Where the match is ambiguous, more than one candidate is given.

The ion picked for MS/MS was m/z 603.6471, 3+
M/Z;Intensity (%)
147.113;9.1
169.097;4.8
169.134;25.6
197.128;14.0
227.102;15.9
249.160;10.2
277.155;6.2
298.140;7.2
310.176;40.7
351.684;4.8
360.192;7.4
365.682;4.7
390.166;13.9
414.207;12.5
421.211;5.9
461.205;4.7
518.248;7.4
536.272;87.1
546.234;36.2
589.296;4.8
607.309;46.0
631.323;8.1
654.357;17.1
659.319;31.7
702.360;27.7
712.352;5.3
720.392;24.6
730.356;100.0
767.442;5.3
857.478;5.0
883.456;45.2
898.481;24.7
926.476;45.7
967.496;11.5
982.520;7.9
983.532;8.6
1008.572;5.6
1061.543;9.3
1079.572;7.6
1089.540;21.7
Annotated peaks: y1 +K (147.113); y2 +Y (310.176); y4 +PE (536.272); y5 +A (607.309); y6 +L (720.392); y7 +Y (883.456); y8 +V (982.520); y9 +P (1079.572); b4 (546.234); b5 +I (659.319); b6 +A (730.356); b6^2 (365.682); b7^2 +P (414.207); b8 +V (926.476); b9 +Y (1089.540); y3-H2O (421.211); y5-H2O (589.296); b6-H2O (712.352); a5 (631.323); a6 (702.360); a8 (898.481); a9 (1061.543); internal AP (169.097); internal PV-CO (169.134); internal PV (197.128); internal PE (227.102); internal YL-CO (249.160); internal YL (277.155); internal APE (298.140); internal PVY (360.192); internal PEY (390.166); internal APEY (461.205); y8 13C (983.532)
Sequence: MREEIAPVYLAPEYK (very strong)
Modifications: none; Matched intensity: 93%; Bond coverage: 10 of 14; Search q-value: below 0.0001; Protein: Acetyl-CoA acyltransferase (B9G79_09880, A0A1Z3N8S5); Precursor neutral mass: 1807.919 Da

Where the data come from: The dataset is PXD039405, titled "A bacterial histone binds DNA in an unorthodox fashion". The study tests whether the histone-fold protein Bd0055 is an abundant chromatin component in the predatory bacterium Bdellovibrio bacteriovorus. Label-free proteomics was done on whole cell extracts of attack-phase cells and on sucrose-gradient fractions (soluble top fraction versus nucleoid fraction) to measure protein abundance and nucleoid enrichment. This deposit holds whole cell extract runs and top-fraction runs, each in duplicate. Conditions of this sample: organism: Bdellovibrio bacteriovorus; material: cells; extract: whole cell extract; method: Q Exactive, HCD, 120 min gradient. Cleaved with trypsin. These are HCD spectra.